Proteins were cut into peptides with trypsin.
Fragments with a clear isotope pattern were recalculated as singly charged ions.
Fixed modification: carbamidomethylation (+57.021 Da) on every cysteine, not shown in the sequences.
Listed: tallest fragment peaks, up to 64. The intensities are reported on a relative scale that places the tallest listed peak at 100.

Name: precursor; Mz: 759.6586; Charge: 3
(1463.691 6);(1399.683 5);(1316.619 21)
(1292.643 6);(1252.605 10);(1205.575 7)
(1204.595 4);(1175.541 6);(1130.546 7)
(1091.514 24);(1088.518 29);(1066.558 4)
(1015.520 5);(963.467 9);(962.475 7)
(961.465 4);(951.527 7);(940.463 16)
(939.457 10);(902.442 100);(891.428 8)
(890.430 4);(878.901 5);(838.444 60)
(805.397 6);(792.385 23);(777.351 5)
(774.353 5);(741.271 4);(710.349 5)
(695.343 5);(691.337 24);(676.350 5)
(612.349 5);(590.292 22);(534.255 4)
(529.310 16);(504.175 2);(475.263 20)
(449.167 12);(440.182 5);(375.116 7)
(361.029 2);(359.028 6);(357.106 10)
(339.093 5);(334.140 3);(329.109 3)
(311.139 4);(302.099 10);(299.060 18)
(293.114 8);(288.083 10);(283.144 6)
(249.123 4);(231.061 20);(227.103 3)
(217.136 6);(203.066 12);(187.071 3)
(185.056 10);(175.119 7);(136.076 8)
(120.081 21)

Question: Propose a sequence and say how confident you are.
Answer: DDGSFYEFGEDIPEM[+15.9949]PERK
Reliability: 0.99

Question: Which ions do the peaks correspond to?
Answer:
| m/z | ion |
|---|---|
| 902.442 | y7 |
| 838.444 | y7-CH4SO |
| 1316.619 | y11 |
| 120.081 | imm F |
| 231.061 | b2 |
| 529.310 | y4 |
| 203.066 | a2 |
| 449.167 | int FGED |
| 288.083 | b3 |
| 357.106 | b4-H2O |
| 302.099 | int GED |
| 136.076 | imm Y |
| 1130.546 | y9 |
| 951.527 | y8-CH4SO |
| 375.116 | b4 |
| 805.397 | y6 |
| 1463.691 | y12 |
| 612.349 | y5-CH4SO |
| 676.350 | y5 |
| 1399.683 | y12-CH4SO |
| 440.182 | int FYE |
| 1015.520 | y8 |
| 1066.558 | y9-CH4SO |
| 334.140 | int EFG |
| 504.175 | b5-H2O |

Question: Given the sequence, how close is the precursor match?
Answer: The m/z calculates to 759.6599, so the error is -1.7 ppm.

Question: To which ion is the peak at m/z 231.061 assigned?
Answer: The peak at m/z 231.061 comes from b2, that is, the first 2 residues (DD), charge 1+.